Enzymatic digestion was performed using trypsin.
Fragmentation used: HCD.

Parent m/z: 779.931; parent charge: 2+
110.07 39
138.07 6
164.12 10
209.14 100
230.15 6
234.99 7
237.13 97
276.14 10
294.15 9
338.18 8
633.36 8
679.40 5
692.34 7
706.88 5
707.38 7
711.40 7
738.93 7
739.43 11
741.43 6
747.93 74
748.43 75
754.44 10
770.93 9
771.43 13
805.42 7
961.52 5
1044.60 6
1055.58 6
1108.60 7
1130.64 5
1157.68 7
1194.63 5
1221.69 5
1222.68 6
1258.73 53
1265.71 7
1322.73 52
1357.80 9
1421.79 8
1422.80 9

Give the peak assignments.
y2 (294.15); y7 (805.42); y8 (961.52); y9 (1108.60); y10 (1221.69); y11 (1322.73); y12 (1421.79); y12 2+ (711.40); b2 (237.13); b3 (338.18); b6 (754.44); b9 (1055.58); b11 (1265.71); b11 2+ (633.36); b12 2+ (706.88); y2-CH4SO (230.15); y7-CH4SO (741.43); y9-CH4SO (1044.60); y10-CH4SO (1157.68); y11-CH4SO (1258.73); y12-CH4SO (1357.80); y12-CH4SO 2+ (679.40); a2 (209.14); precursor-CH4SO 2+ (747.93); precursor-H2O 2+ (770.93); precursor-NH3 2+ (771.43); immonium H (110.07); b12 2+ M+1 (707.38); precursor-CH4SO 2+ M+1 (748.43); y10 M+1 (1222.68); y12 M+1 (1422.80)

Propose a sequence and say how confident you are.
HVTLFRPFGPLM[+15.9949]K
Certainty: 99%

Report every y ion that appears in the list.
y2, y7, y8, y9, y10, y11 and y12.

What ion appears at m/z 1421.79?
The peak at m/z 1421.79 is the ion y12, which here means the last 12 residues (VTLFRPFGPLMK), charge 1+.